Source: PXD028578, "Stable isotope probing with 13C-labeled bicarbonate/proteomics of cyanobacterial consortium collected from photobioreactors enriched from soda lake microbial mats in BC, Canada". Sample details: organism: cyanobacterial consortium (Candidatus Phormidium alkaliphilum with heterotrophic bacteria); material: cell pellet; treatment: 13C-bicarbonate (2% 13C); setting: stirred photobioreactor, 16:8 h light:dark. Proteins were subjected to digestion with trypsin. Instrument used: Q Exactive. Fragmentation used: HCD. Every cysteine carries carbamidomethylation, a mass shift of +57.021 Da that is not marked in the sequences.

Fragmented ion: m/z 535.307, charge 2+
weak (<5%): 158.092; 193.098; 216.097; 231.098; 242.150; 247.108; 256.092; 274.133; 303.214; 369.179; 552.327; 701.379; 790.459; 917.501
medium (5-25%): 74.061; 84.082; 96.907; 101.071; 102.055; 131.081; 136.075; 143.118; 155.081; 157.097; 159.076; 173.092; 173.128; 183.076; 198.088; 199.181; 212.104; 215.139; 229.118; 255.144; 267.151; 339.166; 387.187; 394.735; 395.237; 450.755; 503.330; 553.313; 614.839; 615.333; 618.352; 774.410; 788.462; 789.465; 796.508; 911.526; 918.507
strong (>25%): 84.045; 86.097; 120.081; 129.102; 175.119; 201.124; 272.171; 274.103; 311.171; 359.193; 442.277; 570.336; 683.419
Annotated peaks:
- b3, 274.103
- imm(L/I), 86.097
- y5, 570.336
- y6, 683.419
- y4, 442.277
- y2, 272.171
- int DI-CO, 201.124
- a4, 359.193
- y1, 175.119
- imm(Q-NH3), 84.045
- a1, 74.061
- b4, 387.187
- imm(Q), 101.071
- b2, 159.076
- y7, 796.508
- y2-NH3, 255.144
- a2, 131.081
- y5-NH3, 553.313
- y8, 911.526
- int DI, 229.118
- b3-H2O, 256.092
- b4-H2O, 369.179
- int IQ, 242.150
- y1-NH3, 158.092
Candidates, best first:
1. TGDIIQGLPR (0.90)
Modified residues: none; Calculated monoisotopic mass: 1068.5928 Da; Share of listed intensity explained: 58%; Cleavages seen: 7 of 9; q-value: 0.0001; Neutral mass: 1068.599 Da
Probably co-isolated: EAGVQSLEGLDSLKR [z=3] - y2 303.214, y4 503.330, y5 618.352, y7 788.462, y8 917.501